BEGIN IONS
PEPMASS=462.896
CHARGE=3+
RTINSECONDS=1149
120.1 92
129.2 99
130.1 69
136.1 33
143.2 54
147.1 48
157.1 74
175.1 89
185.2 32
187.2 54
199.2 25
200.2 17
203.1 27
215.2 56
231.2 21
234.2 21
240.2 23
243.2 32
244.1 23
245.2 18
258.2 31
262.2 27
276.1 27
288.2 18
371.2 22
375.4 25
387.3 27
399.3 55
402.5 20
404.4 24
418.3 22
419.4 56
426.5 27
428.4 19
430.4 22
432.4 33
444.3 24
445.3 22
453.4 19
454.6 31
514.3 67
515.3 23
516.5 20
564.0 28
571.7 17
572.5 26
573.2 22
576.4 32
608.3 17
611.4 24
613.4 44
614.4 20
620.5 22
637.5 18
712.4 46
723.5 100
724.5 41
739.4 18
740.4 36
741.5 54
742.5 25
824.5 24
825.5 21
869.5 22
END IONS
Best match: IEQFQQVDSHR [0.99]
Mods: none; Chemical formula: C59H91N19O20; Share of listed intensity explained: 32%; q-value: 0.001; Source protein: Kinectin-like (A0A913YVC4); Measured neutral mass: 1385.666 Da; Order taken from the database: Q3-F4, S9-H10
Fragment assignments: 120.1 = imm(F), 157.1 = y1-H2O, 175.1 = y1, 215.2 = a2, 243.2 = b2, 371.2 = b3 or y6^2, 399.3 = y3, 428.4 = b7-H2O^2, 514.3 = y4, 515.3 = y4 iso1, 613.4 = y5, 614.4 = y5 iso1, 637.5 = y10^2, 741.5 = y6, 742.5 = y6 iso1, 869.5 = y7

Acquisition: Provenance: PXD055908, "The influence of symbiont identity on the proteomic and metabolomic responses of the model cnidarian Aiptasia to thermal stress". The specimen is from Exaiptasia diaphana. Conditions of this sample: material: host tissue fraction (symbionts removed). The digest was prepared with trypsin. Acquisition: HCD on Orbitrap Fusion Lumos. Fragment masses are of low resolution, good to about 0.5 m/z.